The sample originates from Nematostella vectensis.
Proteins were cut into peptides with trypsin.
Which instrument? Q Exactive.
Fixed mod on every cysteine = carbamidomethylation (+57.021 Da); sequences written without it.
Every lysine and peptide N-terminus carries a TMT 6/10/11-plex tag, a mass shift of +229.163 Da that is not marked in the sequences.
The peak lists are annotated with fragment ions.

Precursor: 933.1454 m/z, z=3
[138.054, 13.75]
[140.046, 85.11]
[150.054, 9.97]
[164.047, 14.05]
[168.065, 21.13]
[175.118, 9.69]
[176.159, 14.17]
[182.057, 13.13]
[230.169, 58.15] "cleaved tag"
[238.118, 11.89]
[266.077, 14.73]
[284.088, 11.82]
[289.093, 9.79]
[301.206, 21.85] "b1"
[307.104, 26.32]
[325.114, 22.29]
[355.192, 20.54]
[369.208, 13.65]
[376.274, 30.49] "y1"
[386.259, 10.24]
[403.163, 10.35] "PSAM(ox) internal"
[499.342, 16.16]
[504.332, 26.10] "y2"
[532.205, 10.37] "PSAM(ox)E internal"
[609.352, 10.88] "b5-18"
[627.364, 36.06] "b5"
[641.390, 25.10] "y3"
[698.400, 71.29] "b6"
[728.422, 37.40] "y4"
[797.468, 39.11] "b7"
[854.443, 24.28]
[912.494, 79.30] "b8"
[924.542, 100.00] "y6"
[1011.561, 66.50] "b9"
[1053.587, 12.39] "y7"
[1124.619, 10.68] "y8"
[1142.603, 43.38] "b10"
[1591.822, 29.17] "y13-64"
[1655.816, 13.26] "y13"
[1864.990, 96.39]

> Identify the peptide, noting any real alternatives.
- APASAAVDVMPSAM(ox)EAEPVSHQK (confidence 99%)

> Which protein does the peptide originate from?
EF-hand domain-containing protein (NEMVEDRAFT_v1g160849, A7RN85), residues 44 to 66.

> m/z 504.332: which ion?
Ion y2 is the peak at m/z 504.332: the last 2 residues (QK), charge 1+.